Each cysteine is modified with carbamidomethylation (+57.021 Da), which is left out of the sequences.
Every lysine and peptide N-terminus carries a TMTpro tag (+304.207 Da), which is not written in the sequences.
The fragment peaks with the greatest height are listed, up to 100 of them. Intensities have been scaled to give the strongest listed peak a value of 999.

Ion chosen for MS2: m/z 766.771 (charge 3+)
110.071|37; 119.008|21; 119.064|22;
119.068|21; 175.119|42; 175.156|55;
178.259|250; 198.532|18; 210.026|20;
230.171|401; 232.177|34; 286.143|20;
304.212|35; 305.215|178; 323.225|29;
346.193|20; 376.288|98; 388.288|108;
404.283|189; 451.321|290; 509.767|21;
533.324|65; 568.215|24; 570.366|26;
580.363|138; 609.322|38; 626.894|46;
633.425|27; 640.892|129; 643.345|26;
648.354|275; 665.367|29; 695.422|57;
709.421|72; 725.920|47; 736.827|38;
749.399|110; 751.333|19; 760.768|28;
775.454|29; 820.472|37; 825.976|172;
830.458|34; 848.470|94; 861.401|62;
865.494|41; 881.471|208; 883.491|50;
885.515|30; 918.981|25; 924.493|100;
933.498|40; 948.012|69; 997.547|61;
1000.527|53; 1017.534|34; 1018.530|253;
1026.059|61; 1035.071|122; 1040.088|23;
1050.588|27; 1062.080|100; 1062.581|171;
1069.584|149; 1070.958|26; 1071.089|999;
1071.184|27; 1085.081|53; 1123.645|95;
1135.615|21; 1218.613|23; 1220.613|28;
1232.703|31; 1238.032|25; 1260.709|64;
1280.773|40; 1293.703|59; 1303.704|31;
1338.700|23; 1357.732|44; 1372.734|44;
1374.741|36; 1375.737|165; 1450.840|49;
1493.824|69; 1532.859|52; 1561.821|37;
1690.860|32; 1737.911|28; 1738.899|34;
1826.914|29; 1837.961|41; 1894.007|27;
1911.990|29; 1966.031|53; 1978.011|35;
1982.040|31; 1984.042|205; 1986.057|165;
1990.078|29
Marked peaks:
451.321 → y1 +K
580.363 → y2 +E
881.471 → y4 +DW
1018.530 → y5 +H
509.767 → y5²⁺
1450.840 → y6 +K
725.920 → y6²⁺
775.454 → y7²⁺ +V
825.976 → y8²⁺ +T
883.491 → y9²⁺ +D
948.012 → y10²⁺ +E
404.283 → b1 +V
533.324 → b2 +E
648.354 → b3 +D
749.399 → b4 +T
848.470 → b5 +V
1280.773 → b6 +K
640.892 → b6²⁺
709.421 → b7²⁺ +H
1532.859 → b8 +D
924.493 → b10²⁺ +WE
1000.527 → y5-H2O
830.458 → b5-H2O
376.288 → a1
820.472 → a5
760.768 → p-H2O³⁺
568.215 → internal HDWE
633.425 → internal TVK
110.071 → imm. H
305.215 → intact tag
Peptide: VEDTVKHDWEK
Assignment confidence: very high
Close rivals: n/a
Modified residues: only the fixed ones
Calculated mass: 2297.2837 Da
Cleavages seen: 10 of 10
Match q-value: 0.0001
Protein: Thioredoxin reductase 1, cytoplasmic (Txnrd1, Q9JMH6)
Residues: 204-214
Protein's organism: Mus musculus

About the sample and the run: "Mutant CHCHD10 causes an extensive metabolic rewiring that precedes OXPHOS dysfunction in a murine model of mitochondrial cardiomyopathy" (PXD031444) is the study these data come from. The material is from Mus musculus. Conditions of this sample: material: heart. Cleavage enzyme: trypsin. Spectra were acquired by HCD fragmentation; the instrument was Orbitrap Fusion Lumos.